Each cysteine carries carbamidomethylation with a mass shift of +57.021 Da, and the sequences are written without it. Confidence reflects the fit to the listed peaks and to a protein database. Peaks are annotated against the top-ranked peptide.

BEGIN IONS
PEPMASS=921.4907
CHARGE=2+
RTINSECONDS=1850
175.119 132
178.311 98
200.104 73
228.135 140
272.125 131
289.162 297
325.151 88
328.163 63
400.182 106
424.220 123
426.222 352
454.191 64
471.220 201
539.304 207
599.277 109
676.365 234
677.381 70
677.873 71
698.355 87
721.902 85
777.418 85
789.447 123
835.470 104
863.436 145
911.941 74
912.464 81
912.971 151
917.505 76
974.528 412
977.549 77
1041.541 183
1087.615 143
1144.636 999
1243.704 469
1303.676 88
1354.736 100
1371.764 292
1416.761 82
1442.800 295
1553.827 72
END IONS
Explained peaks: y1 175.12; y3 289.16; y4 426.22; y5 539.30; y6 676.37; y7 789.45; y8 917.51; y9 974.53; y10 1087.62; y11 1144.64; y12 1243.70; y13 1371.76; y14 1442.80; y14^2 721.90; y16^2 835.47; b3 272.13; b4 400.18; b5 471.22; b6 599.28; b7 698.36; b13 1303.68; b14 1416.76; b15 1553.83; b15^2 777.42; y13-17 1354.74; y13-17^2 677.87; b5-17 454.19; p-17^2 912.97; QA internal 200.10; VQ internal 228.14; QAQ internal 328.16
Top candidate: GDVQAQVGLGQLHLHGGR - high
Modifications: none; Monoisotopic mass: 1840.9656 Da; Intensity explained: 86%; Bonds covered: 15 of 17; Protein: Protein sel-1 homolog 1 (SEL1L, Q9UBV2); Taxon: Homo sapiens; Observed mass: 1840.967 Da; Stretches of unproven order: G1-D2

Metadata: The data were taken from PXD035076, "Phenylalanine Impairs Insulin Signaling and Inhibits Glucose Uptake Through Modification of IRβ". The sample was taken from Homo sapiens. Sample conditions: strain: HepG2; material: cells; genotype: ectopic expression of FLAG-tagged insulin receptor; extract: anti-FLAG immunoprecipitation of insulin receptor, on-bead trypsin digest. Protease used: trypsin. These are HCD spectra acquired on Orbitrap Fusion Lumos.